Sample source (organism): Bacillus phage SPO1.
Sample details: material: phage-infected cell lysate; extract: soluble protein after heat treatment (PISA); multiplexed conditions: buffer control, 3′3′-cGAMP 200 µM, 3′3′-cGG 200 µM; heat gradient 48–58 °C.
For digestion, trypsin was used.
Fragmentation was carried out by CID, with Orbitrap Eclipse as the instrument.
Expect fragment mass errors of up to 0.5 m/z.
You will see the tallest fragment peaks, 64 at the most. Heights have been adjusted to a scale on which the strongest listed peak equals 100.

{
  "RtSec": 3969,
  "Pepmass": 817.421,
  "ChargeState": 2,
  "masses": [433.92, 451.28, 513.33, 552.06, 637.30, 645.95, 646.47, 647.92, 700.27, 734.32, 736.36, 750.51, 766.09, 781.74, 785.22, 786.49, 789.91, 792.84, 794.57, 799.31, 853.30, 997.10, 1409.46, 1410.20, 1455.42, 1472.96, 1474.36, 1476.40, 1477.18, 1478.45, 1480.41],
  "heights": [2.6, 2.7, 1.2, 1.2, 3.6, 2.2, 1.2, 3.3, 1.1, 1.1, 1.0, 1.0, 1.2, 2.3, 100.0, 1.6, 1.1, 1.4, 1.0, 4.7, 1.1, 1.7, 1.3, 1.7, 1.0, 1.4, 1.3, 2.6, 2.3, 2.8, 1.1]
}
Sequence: (+304.21)-EAEM(+15.99)SEWK(+304.21)
ID confidence: 90%
Elemental formula: C59[13C]14H114N12[15N]4O23S
Theoretical neutral mass: 1632.8315 Da
Explained intensity: 6%
Backbone bonds with an ion: 3 of 7
Observed mass: 1632.827 Da
Fragment annotation:
433.92: b1
451.28: y1
637.30: y2